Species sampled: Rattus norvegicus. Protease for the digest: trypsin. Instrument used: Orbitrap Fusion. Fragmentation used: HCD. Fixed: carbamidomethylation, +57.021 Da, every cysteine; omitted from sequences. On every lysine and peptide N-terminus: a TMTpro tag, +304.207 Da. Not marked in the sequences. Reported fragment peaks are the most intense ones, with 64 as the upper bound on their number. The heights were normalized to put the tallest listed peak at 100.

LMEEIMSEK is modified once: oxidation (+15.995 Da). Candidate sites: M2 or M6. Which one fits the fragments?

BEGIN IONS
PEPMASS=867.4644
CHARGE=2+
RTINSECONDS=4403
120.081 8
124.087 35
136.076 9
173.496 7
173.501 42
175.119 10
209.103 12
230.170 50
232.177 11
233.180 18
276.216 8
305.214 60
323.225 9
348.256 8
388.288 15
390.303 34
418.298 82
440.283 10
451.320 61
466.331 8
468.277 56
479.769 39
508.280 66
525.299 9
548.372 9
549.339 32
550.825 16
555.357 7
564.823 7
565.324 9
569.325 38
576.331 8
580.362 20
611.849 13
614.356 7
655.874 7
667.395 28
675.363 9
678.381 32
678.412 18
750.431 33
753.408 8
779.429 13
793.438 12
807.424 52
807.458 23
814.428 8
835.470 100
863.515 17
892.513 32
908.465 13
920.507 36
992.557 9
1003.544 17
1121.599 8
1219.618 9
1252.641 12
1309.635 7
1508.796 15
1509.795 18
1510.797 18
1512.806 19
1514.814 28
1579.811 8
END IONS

The modified site is M6, giving LMEEIM(ox)SEK. ion(s): b2 at 549.339, b4 at 807.424 and b5 at 920.507 | fits: M6 | does not fit: M2.

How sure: 99%
What each peak is: 451.320 is y1; 580.362 is y2; 667.395 is y3; 814.428 is y4; 418.298 is b1; 549.339 is b2; 678.381 is b3; 807.424 is b4; 920.507 is b5; 750.431 is y4-CH4SO; 863.515 is y5-CH4SO; 992.557 is y6-CH4SO; 1121.599 is y7-CH4SO; 1252.641 is y8-CH4SO; 1003.544 is b6-CH4SO; 1219.618 is b8-CH4SO; 390.303 is a1; 779.429 is a4; 892.513 is a5; 835.470 is p-CH4SO^2; 305.214 is intact tag